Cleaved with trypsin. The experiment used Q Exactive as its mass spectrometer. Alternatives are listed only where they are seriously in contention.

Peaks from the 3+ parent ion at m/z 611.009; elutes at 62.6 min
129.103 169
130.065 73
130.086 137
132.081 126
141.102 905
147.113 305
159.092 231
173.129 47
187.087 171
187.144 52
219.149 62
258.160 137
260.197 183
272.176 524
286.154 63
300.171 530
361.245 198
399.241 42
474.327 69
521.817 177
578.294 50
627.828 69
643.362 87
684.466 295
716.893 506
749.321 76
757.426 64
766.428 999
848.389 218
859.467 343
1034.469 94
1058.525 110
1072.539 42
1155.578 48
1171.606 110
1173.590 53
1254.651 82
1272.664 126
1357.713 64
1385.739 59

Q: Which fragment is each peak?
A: y1 +K at 147.113 | y2 +I at 260.197 | y3 +T at 361.245 | y4 +L at 474.327 | y6 +PL at 684.466 | y9^2 +SRD at 521.817 | y11^2 +QD at 643.362 | y12^2 +F at 716.893 | y13^2 +V at 766.428 | y14^2 +W at 859.467 | b2 +IW at 300.171 | b3 +V at 399.241 | y1-H2O at 129.103 | y1-NH3 at 130.086 | y13-H2O^2 at 757.426 | a2 at 272.176 | internal-WV-CO at 258.160 | internal-WV at 286.154 | W immonium at 159.092

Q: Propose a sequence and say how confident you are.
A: IWVFQDSRDPLLTIK [0.99]

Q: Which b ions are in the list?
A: b2 and b3.

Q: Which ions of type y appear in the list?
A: y1, y2, y3, y4, y6, y9, y11, y12, y13 and y14.

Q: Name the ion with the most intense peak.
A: m/z 766.428 corresponds to y13^2, i.e. the last 13 residues (VFQDSRDPLLTIK), charge 2+.